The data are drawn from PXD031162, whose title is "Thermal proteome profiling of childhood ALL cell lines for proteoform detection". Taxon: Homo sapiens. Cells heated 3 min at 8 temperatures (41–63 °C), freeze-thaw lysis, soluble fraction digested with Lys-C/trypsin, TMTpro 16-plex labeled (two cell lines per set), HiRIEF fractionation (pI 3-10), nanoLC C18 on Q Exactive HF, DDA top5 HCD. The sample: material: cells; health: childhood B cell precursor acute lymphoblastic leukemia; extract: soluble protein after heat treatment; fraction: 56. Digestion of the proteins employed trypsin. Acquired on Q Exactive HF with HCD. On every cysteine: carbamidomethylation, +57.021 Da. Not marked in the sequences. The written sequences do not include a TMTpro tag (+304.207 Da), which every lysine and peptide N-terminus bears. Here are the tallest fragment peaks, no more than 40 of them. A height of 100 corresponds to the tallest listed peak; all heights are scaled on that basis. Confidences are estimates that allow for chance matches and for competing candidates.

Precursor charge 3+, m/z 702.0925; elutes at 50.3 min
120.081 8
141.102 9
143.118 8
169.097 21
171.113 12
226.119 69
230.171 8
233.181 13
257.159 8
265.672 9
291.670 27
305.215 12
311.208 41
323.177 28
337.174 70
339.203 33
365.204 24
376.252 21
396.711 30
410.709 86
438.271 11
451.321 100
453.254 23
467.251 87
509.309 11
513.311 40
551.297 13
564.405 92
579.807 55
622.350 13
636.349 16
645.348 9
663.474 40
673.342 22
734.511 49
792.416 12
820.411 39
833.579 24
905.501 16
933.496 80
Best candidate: AHCFLPAGIVAVLK
Probability correct: 99%
Mods: only the fixed ones
Molecular formula: C86[13C]14H164N20[15N]4O22S
Calculated monoisotopic mass: 2103.2524 Da
Cleavages seen: 12 of 13
Protein match: Protein ecdysoneless homolog (ECD, O95905)
Location: 209-222
Residues whose order the peaks leave open: P6-A7
Assignments: 451.321 y1; 564.405 y2; 467.251 b5(2+); 410.709 b4(2+); 933.496 b5; 337.174 b3(2+); 226.119 int PAG; 579.807 b8(2+); 734.511 y4; 513.311 b2; 663.474 y3; 820.411 b4; 339.203 int LPAG; 833.579 y5; 673.342 b3; 169.097 int PA; 376.252 b1; 905.501 a5; 636.349 b9(2+); 551.297 b7(2+); 792.416 a4; 171.113 int GI; 305.215 cleaved tag; 438.271 int PAGIV; 509.309 int PAGIVA; 141.102 int PA-CO; 645.348 a3; 143.118 int GI-CO; 257.159 b2(2+); 120.081 imm F